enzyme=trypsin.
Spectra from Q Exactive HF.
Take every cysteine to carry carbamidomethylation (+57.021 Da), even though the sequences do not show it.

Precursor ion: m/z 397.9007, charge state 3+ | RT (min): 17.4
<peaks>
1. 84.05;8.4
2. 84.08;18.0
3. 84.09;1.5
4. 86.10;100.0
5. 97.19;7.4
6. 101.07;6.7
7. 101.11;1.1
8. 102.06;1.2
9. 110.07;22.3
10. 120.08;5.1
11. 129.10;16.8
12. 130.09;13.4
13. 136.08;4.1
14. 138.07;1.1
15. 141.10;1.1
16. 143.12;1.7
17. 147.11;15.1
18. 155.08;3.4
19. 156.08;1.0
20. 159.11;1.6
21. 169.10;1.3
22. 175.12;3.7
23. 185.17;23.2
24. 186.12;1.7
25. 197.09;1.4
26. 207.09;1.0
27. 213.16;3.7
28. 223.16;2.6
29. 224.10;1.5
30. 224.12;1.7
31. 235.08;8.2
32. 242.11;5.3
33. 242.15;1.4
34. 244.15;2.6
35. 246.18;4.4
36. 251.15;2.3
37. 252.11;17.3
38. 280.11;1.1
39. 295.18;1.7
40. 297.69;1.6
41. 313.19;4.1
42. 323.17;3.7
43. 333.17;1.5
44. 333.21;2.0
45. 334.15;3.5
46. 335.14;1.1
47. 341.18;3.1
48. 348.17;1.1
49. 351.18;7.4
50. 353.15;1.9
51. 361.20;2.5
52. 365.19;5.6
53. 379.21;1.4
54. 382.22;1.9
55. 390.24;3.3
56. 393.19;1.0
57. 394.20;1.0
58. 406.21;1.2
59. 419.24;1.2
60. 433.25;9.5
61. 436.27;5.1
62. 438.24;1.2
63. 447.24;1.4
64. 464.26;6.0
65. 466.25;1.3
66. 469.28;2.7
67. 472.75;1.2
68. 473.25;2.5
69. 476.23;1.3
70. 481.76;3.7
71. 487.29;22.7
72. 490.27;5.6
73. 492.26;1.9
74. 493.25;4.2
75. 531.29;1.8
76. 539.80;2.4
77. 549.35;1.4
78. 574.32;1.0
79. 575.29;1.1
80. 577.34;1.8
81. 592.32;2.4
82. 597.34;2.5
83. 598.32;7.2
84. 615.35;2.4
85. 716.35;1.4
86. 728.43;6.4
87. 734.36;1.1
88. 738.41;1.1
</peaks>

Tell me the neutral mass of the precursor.
From (m/z − 1.00728) × 3 we get 1190.680 Da.

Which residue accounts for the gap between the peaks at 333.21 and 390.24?
With a residue mass of 57.02, glycine (G) matches the gap of 57.03.

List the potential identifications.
{"LVNHIQPGSVK": "firm, 99%"}

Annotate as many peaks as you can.
imm L/I: 86.10
a2: 185.17
y5: 487.29
imm H: 110.07
imm K-17: 84.08
int. NH: 252.11
y1-18: 129.10
y1: 147.11
y1-17: 130.09
y8^2: 433.25
imm Q-17: 84.05
int. VNH: 351.18
y6-17: 598.32
imm Q: 101.07
y7: 728.43
b4: 464.26
y9^2: 490.27
int. NHI: 365.19
int. PGS: 242.11
a4: 436.27
y2: 246.18
int. NHIQ: 493.25
b2: 213.16
y9-17^2: 481.76
int. PG: 155.08
y4: 390.24
int. PGSV: 341.18
y5-18: 469.28
int. HI-28: 223.16
y5^2: 244.15
y6-18: 597.34
y6: 615.35
y10^2: 539.80
int. HI: 251.15
y3: 333.21
y10-17^2: 531.29
b5: 577.34
int. NH-28: 224.12
int. PGS-18: 224.10
b4-17: 447.24
int. HIQ: 379.21
a5: 549.35
int. IQ: 242.15
imm K: 101.11

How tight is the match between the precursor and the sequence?
The error is +2.6 ppm relative to the theoretical m/z of 397.8997.